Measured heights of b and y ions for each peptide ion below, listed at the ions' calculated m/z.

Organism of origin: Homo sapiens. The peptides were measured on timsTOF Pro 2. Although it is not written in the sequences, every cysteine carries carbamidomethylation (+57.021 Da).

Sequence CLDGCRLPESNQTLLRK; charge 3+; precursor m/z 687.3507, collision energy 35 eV
Masse 381.655 Int. 49 b6++
Masse 389.149 Int. 26 b3
Masse 416.298 Int. 35 y3
Masse 436.769 Int. 5 y7++
Masse 438.197 Int. 58 b7++
Masse 446.170 Int. 31 b4
Masse 480.285 Int. 47 y8++
Masse 486.723 Int. 40 b8++
Masse 529.382 Int. 36 y4
Masse 551.244 Int. 100 b9++
Masse 593.333 Int. 55 y10++
Masse 594.760 Int. 40 b10++
Masse 630.430 Int. 37 y5
Masse 651.782 Int. 14 b11++
Masse 715.811 Int. 28 b12++
Masse 758.488 Int. 38 y6
Masse 762.302 Int. 31 b6
Masse 766.335 Int. 39 b13++
Masse 807.941 Int. 32 y13++
Masse 836.452 Int. 50 y14++
Masse 872.531 Int. 16 y7
Masse 875.386 Int. 36 b7
Masse 893.965 Int. 46 y15++
Masse 959.563 Int. 31 y8
Masse 972.439 Int. 25 b8
Masse 1088.606 Int. 9 y9
Masse 1101.482 Int. 37 b9
Masse 1185.659 Int. 25 y10
Masse 1188.514 Int. 15 b10
Masse 1302.557 Int. 16 b11

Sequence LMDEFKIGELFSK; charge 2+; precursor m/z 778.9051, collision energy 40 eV
Masse 234.145 Int. 22 y2
Masse 245.132 Int. 31 b2
Masse 360.159 Int. 100 b3
Masse 381.213 Int. 21 y3
Masse 489.201 Int. 50 b4
Masse 494.297 Int. 53 y4
Masse 623.340 Int. 17 y5
Masse 636.270 Int. 47 b5
Masse 680.361 Int. 31 y6
Masse 764.365 Int. 18 b6
Masse 793.445 Int. 52 y7
Masse 877.449 Int. 24 b7
Masse 921.540 Int. 14 y8
Masse 1063.513 Int. 20 b9
Masse 1068.609 Int. 12 y9
Masse 1176.597 Int. 30 b10
Masse 1197.651 Int. 28 y10
Masse 1312.678 Int. 21 y11
Masse 1443.719 Int. 19 y12

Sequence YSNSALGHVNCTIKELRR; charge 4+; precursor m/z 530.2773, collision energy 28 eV
Masse 251.103 Int. 89 b2
Masse 351.224 Int. 100 y5++
Masse 407.767 Int. 45 y6++
Masse 444.304 Int. 64 y3
Masse 538.306 Int. 79 y8++
Masse 595.327 Int. 33 y9++
Masse 636.299 Int. 85 b6
Masse 644.861 Int. 61 y10++
Masse 713.391 Int. 86 y11++
Masse 741.902 Int. 77 y12++
Masse 798.444 Int. 53 y13++
Masse 814.526 Int. 33 y6
Masse 833.962 Int. 98 y14++
Masse 877.478 Int. 34 y15++

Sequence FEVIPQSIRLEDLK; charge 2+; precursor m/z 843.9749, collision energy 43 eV
Masse 260.197 Int. 8 y2
Masse 277.118 Int. 97 b2
Masse 375.224 Int. 100 y3
Masse 376.187 Int. 79 b3
Masse 489.271 Int. 75 b4
Masse 504.266 Int. 32 y4
Masse 586.324 Int. 43 b5
Masse 773.452 Int. 69 y6
Masse 801.414 Int. 53 b7
Masse 886.536 Int. 52 y7
Masse 914.498 Int. 54 b8
Masse 973.568 Int. 34 y8
Masse 1070.599 Int. 55 b9
Masse 1101.626 Int. 23 y9
Masse 1183.683 Int. 12 b10
Masse 1198.679 Int. 94 y10
Masse 1311.763 Int. 19 y11
Masse 1312.726 Int. 23 b11
Masse 1427.753 Int. 68 b12

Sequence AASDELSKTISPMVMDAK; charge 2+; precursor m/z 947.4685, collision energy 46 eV
Masse 464.217 Int. 37 y4
Masse 474.183 Int. 55 b5
Masse 563.286 Int. 51 y5
Masse 587.267 Int. 27 b6
Masse 674.299 Int. 100 b7
Masse 791.379 Int. 44 y7
Masse 802.394 Int. 46 b8
Masse 878.411 Int. 23 y8
Masse 903.442 Int. 29 b9
Masse 991.495 Int. 14 y9
Masse 1016.526 Int. 86 b10
Masse 1092.543 Int. 24 y10
Masse 1103.558 Int. 36 b11
Masse 1220.638 Int. 29 y11
Masse 1307.670 Int. 41 y12
Masse 1549.796 Int. 20 y14

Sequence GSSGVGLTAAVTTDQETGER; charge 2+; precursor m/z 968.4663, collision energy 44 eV
Masse 304.162 Int. 80 y2
Masse 445.204 Int. 39 b6
Masse 462.231 Int. 52 y4
Masse 558.288 Int. 39 b7
Masse 591.273 Int. 100 y5
Masse 659.336 Int. 36 b8
Masse 719.332 Int. 28 y6
Masse 730.373 Int. 41 b9
Masse 801.410 Int. 39 b10
Masse 834.359 Int. 17 y7
Masse 900.479 Int. 43 b11
Masse 935.406 Int. 34 y8
Masse 1001.526 Int. 36 b12
Masse 1036.454 Int. 34 y9
Masse 1102.574 Int. 34 b13
Masse 1135.523 Int. 28 y10
Masse 1206.560 Int. 30 y11
Masse 1277.597 Int. 36 y12
Masse 1345.659 Int. 27 b15
Masse 1378.645 Int. 7 y13
Masse 1548.750 Int. 7 y15

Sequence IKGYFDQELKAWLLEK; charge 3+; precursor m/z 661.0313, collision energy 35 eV
Masse 242.186 Int. 67 b2
Masse 389.239 Int. 44 y3
Masse 462.271 Int. 27 b4
Masse 500.813 Int. 100 y8++
Masse 502.324 Int. 32 y4
Masse 629.364 Int. 56 y10++
Masse 688.403 Int. 41 y5
Masse 724.366 Int. 29 b6
Masse 759.440 Int. 43 y6
Masse 760.411 Int. 56 y12++
Masse 796.927 Int. 10 b13++
Masse 841.943 Int. 46 y13++
Masse 852.425 Int. 27 b7
Masse 853.469 Int. 69 b14++
Masse 870.454 Int. 51 y14++
Masse 887.535 Int. 42 y7
Masse 934.501 Int. 42 y15++
Masse 981.468 Int. 27 b8
Masse 1000.619 Int. 81 y8
Masse 1094.552 Int. 29 b9
Masse 1129.662 Int. 30 y9
Masse 1372.747 Int. 34 y11
Masse 1479.763 Int. 30 b12

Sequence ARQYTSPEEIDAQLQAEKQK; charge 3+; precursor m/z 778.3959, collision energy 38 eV
Masse 275.171 Int. 71 y2
Masse 356.204 Int. 42 b3
Masse 403.266 Int. 8 y3
Masse 422.748 Int. 61 y7++
Masse 486.777 Int. 68 y8++
Masse 522.296 Int. 61 y9++
Masse 531.746 Int. 100 b9++
Masse 579.809 Int. 31 y10++
Masse 620.315 Int. 56 b5
Masse 636.351 Int. 78 y11++
Masse 707.347 Int. 81 b6
Masse 731.405 Int. 45 y6
Masse 813.920 Int. 72 y14++
Masse 844.489 Int. 25 y7
Masse 857.436 Int. 96 y15++
Masse 901.439 Int. 60 b16++
Masse 933.442 Int. 26 b8
Masse 965.961 Int. 61 b17++
Masse 972.547 Int. 36 y8
Masse 1043.584 Int. 62 y9
Masse 1062.485 Int. 25 b9
Masse 1158.611 Int. 16 y10
Masse 1175.569 Int. 6 b10
Masse 1290.596 Int. 23 b11
Masse 1400.738 Int. 41 y12

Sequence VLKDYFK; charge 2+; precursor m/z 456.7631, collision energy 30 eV
Masse 294.181 Int. 19 y2
Masse 456.282 Int. 13 b4
Masse 457.245 Int. 25 y3
Masse 572.271 Int. 50 y4
Masse 619.345 Int. 22 b5
Masse 700.366 Int. 100 y5
Masse 766.413 Int. 12 b6
Masse 813.451 Int. 18 y6

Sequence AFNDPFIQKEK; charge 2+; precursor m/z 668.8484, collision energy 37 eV
Masse 333.156 Int. 32 b3
Masse 404.250 Int. 23 y3
Masse 448.183 Int. 50 b4
Masse 532.309 Int. 19 y4
Masse 545.235 Int. 14 b5
Masse 645.393 Int. 17 y5
Masse 692.304 Int. 11 b6
Masse 792.461 Int. 13 y6
Masse 805.388 Int. 23 b7
Masse 889.514 Int. 100 y7
Masse 933.446 Int. 24 b8
Masse 1004.541 Int. 20 y8
Masse 1118.584 Int. 7 y9
Masse 1190.584 Int. 11 b10

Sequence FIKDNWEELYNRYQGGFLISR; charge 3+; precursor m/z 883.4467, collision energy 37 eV
Masse 389.255 Int. 74 b3
Masse 488.319 Int. 100 y4
Masse 504.282 Int. 61 b4
Masse 618.325 Int. 56 b5
Masse 804.404 Int. 35 b6
Masse 933.446 Int. 68 b7
Masse 1016.008 Int. 84 y16++
Masse 1073.029 Int. 74 y17++
Masse 1130.543 Int. 84 y18++
Masse 1194.590 Int. 65 y19++
Masse 1338.636 Int. 29 b10

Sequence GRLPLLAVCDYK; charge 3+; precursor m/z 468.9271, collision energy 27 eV
Masse 269.179 Int. 45 b5++
Masse 310.176 Int. 56 y2
Masse 325.721 Int. 58 b6++
Masse 327.214 Int. 57 b3
Masse 361.240 Int. 45 b7++
Masse 378.173 Int. 35 y6++
Masse 425.203 Int. 48 y3
Masse 537.351 Int. 71 b5
Masse 585.234 Int. 92 y4
Masse 650.435 Int. 72 b6
Masse 684.302 Int. 57 y5
Masse 721.472 Int. 42 b7
Masse 755.339 Int. 100 y6
Masse 820.540 Int. 37 b8
Masse 868.423 Int. 62 y7